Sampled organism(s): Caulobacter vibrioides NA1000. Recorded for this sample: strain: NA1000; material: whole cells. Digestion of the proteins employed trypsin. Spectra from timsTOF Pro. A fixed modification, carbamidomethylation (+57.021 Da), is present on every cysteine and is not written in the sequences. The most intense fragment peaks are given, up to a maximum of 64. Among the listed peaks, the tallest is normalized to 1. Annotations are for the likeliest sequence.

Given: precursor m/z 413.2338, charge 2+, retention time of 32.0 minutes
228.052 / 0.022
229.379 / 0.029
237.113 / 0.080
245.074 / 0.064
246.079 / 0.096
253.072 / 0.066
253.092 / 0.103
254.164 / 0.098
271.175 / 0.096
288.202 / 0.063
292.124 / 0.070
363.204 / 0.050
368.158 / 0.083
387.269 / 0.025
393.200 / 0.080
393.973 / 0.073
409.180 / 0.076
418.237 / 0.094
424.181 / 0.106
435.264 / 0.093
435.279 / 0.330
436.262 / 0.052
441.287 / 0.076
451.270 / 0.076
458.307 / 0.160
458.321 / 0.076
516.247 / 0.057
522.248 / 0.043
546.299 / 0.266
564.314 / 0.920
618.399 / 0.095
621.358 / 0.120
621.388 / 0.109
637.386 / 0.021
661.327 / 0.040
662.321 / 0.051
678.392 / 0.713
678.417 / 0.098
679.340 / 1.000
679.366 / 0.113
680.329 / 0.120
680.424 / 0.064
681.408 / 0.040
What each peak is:
mz,ion
288.20,y2 +LR
387.27,y3 +V
458.31,y4 +A
678.39,y6 +GY
368.16,b3 +FGY
271.18,y2-NH3
Match: FGYAVLR
How sure: 95%
Close rivals: none
Modified residues: none
Molecular formula: C40H60N10O9
Monoisotopic mass: 824.4545 Da
Share of listed intensity explained: 19%
Bond coverage: 4 of 6
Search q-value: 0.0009
Protein: Very-short-patch-repair endonuclease (CCNA_00426, A0A0H3C4M6)
Residues: 81-87
Neutral mass: 824.453 Da
Residues whose order the peaks leave open: G2-Y3, L6-R7